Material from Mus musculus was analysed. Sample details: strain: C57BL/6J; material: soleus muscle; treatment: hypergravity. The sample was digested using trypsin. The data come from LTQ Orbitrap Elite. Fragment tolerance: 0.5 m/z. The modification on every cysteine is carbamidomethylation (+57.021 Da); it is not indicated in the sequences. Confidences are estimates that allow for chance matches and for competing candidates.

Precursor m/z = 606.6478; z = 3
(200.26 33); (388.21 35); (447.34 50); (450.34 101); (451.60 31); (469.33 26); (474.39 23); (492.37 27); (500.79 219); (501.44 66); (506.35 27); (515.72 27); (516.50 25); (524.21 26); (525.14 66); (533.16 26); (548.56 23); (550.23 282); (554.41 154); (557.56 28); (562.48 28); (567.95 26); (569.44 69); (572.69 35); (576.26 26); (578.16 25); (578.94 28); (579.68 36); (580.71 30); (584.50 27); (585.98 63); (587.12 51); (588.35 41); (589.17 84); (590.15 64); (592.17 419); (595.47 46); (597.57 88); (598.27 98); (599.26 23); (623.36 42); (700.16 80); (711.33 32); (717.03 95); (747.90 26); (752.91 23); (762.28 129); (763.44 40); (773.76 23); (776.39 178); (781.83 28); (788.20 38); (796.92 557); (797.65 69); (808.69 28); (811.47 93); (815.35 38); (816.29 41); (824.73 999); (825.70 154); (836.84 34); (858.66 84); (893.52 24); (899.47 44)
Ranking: no reliable match
Measured neutral mass: 1816.922 Da